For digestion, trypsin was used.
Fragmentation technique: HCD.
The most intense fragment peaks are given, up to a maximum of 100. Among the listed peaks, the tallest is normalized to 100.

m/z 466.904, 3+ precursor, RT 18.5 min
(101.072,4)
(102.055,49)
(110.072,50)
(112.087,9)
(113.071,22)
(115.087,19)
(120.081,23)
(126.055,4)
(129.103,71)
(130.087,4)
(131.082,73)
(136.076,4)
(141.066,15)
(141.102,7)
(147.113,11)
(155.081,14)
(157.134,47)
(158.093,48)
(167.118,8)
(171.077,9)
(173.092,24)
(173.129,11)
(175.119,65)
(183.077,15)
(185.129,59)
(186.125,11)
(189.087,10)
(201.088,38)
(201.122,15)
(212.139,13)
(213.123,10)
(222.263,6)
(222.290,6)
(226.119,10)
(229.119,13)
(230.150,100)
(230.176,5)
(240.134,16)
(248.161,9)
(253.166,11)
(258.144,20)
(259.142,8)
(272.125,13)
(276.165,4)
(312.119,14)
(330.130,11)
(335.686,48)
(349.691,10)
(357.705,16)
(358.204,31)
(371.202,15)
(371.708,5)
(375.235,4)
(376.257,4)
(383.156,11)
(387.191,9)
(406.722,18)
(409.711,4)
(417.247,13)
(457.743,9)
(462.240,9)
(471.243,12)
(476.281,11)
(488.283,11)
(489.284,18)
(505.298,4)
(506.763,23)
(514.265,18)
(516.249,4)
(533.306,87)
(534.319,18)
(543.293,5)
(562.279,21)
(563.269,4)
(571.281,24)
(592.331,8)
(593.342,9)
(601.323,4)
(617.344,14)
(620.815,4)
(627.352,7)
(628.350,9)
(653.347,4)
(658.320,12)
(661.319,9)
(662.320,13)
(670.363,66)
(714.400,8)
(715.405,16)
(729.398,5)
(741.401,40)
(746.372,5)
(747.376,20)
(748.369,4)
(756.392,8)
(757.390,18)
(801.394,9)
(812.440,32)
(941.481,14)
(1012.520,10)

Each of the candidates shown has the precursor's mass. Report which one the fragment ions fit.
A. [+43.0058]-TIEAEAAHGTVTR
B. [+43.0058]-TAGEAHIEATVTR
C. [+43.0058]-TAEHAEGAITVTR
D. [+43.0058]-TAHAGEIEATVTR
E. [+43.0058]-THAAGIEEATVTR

Which one? A, [+43.0058]-TIEAEAAHGTVTR. Matched b and y fragment ions: 19 for A, 5 for B, 5 for C, 5 for D and 5 for E.

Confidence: high
Peaks accounted for: 230.150 a2, 533.306 y5, 670.363 y6, 175.119 y1, 110.072 Imm-H, 102.055 Imm-E, 158.093 y1-NH3, 335.686 y6++, 741.401 y7, 201.088 internal EA, 812.440 y8, 358.204 y3-NH3, 571.281 y11++, 173.092 internal EA-CO, 506.763 y10++, 562.279 b11++, 258.144 b2, 406.722 y8++, 240.134 b2-H2O, 371.202 y7++, 183.077 internal EA-H2O, 201.122 internal TV, 941.481 y9, 312.119 internal EAE-H2O, 272.125 internal AEA, 471.243 y9++, 476.281 y4, 330.130 internal EAE, 173.129 internal TV-CO, 1012.520 y10, 462.240 y9-H2O++, 112.087 Imm-R-NH3, 387.191 b3, 259.142 y2-NH3, 276.165 y2, 375.235 y3